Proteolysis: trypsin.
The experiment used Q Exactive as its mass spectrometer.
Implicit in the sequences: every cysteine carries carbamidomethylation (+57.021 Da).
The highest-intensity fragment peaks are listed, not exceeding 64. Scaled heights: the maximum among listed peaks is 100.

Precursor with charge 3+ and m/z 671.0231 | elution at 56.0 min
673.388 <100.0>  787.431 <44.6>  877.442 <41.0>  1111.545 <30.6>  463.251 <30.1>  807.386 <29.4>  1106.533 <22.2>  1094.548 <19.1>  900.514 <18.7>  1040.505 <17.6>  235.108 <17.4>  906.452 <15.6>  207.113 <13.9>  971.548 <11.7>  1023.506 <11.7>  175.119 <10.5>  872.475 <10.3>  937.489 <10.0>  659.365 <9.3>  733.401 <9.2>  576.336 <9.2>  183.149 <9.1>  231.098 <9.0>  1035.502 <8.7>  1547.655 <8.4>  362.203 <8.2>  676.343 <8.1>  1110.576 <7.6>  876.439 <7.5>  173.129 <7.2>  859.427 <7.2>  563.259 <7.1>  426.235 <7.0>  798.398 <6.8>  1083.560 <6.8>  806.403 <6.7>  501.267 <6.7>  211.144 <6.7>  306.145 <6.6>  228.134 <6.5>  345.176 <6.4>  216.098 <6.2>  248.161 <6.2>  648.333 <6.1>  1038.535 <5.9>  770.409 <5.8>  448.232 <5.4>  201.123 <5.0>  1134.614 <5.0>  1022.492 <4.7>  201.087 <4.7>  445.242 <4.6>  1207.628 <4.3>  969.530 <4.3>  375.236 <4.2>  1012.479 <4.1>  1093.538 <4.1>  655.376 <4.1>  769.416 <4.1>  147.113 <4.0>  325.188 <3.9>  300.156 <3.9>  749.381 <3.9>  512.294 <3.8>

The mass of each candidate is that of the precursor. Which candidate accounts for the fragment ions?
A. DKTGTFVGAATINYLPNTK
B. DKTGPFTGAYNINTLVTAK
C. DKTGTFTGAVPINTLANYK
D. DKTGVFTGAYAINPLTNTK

Chosen: D (DKTGVFTGAYAINPLTNTK). Matching the b and y ions to the spectrum gives 8 for A, 2 for B, 2 for C and 18 for D.

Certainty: 99%
Ion assignments: 147.113 is y1, 248.161 is y2, 362.203 is y3, 463.251 is y4, 576.336 is y5, 673.388 is y6, 787.431 is y7, 900.514 is y8, 971.548 is y9, 1134.614 is y10, 345.176 is b3, 501.267 is b5, 648.333 is b6, 749.381 is b7, 806.403 is b8, 877.442 is b9, 1040.505 is b10, 1111.545 is b11, 445.242 is y4-H2O, 655.376 is y6-H2O, 769.416 is y7-H2O, 770.409 is y7-NH3, 859.427 is b9-H2O, 1022.492 is b10-H2O, 1093.538 is b11-H2O, 183.149 is PL-CO internal, 207.113 is AY-CO internal, 211.144 is PL internal, 216.098 is TN internal, 228.134 is IN internal, 235.108 is AY internal, 306.145 is FTG internal, 325.188 is INP internal, 426.235 is NPLT internal